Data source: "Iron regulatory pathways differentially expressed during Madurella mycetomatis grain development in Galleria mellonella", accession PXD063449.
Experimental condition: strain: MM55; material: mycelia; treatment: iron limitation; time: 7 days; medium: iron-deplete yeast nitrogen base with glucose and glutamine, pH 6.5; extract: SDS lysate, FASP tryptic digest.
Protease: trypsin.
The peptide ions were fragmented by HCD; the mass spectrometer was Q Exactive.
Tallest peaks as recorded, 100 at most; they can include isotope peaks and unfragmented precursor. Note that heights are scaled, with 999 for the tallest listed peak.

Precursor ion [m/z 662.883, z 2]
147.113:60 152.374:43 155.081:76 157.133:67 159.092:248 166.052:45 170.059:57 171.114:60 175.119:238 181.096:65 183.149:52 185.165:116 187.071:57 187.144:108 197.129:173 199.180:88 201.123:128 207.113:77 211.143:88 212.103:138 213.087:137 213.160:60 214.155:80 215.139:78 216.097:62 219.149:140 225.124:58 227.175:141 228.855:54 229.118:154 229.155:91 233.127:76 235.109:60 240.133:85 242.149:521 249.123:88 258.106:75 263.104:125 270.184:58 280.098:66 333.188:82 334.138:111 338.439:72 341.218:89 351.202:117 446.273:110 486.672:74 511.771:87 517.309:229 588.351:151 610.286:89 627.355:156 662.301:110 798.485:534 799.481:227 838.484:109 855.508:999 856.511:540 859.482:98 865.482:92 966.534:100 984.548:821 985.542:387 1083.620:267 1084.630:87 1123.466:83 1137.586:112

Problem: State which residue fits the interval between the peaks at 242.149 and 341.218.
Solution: Subtraction gives 99.069, which matches the residue mass of valine (V) (99.068).

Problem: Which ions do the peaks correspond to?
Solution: 155.081 GP internal | 171.114 GI internal | 175.119 y_1 | 183.149 PL-CO internal | 185.165 IV-CO internal | 187.071 EG internal | 201.123 IS internal | 211.143 PL internal | 213.160 IV internal | 214.155 a_3 | 229.118 VE internal | 242.149 b_3 | 270.184 GIV internal | 333.188 y_3 | 341.218 b_4 | 446.273 y_4 | 517.309 y_5 | 588.351 y_6 | 798.485 y_8 | 838.484 y_9-NH3 | 855.508 y_9 | 856.511 y_9 M+1 | 966.534 y_10-H2O | 984.548 y_10 | 1083.620 y_11 | 1084.630 y_11 M+1

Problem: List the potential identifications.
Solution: AGIVEGPLAAISAR [99%]

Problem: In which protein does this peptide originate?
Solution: Uncharacterized protein (MMYC01_204010, A0A175W3H6), residues 301 to 314.